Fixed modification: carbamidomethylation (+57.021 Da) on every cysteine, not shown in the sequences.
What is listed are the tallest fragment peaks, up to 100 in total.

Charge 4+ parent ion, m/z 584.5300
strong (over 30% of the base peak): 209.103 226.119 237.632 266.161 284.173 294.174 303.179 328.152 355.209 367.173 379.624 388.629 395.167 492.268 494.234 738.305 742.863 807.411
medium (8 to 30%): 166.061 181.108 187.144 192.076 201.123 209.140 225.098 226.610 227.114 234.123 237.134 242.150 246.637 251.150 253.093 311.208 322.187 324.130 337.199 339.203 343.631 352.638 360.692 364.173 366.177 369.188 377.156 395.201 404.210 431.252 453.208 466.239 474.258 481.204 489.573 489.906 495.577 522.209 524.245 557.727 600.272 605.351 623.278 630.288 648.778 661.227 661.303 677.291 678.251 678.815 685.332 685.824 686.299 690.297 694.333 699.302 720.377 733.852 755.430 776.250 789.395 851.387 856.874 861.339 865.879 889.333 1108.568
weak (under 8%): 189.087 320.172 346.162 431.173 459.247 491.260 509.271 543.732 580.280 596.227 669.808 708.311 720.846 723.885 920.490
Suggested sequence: AADHVEDLPGALSTLSDLHAHK + a calcium ion in place of two protons (+37.947 Da) (site open)
Estimated probability: 0.90
Other possibilities: -
Precursor neutral mass: 2334.091 Da
Fragment assignments: 284.173 (y2+), 355.209 (y3+), 492.268 (y4+), 246.637 (y4++), 605.351 (y5+), 303.179 (y5++), 720.377 (y6+), 360.692 (y6++), 807.411 (y7+), 404.210 (y7++), 920.490 (y8+), 1108.568 (y10+), 723.885 (y14++), 395.167 (b4+), 494.234 (b5+), 623.278 (b6+), 776.250 (b7+), 388.629 (b7++), 889.333 (b8+), 522.209 (b10++), 557.727 (b11++), 708.311 (b14++), 865.879 (b17++), 266.161 (y2-H2O+), 337.199 (y3-H2O+), 474.258 (y4-H2O+), 789.395 (y7-H2O+), 395.201 (y7-H2O++), 377.156 (b4-H2O+), 379.624 (b7-H2O++), 648.778 (b13-H2O++), 699.302 (b14-H2O++), 856.874 (b17-H2O++), 367.173 (a4+), 466.239 (a5+), 861.339 (a8+), 226.119 (int. PGA), 242.150 (int. GAL), 322.187 (int. LHA), 324.130 (int. ADH), 339.203 (int. LPGA), 346.162 (int. HAH), 366.177 (int. HVE), 453.208 (int. SDLH), 459.247 (int. LHAH), 481.204 (int. DHVE)

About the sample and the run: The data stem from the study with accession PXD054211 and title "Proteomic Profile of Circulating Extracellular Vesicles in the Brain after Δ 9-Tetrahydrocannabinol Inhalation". The sample comes from Rattus norvegicus. Experimental condition: strain: Wistar; material: cerebrospinal fluid extracellular vesicles; extract: size-exclusion EV isolation, RIPA lysis, tryptic digest. Protease for the digest: trypsin. The instrument was Q Exactive HF-X.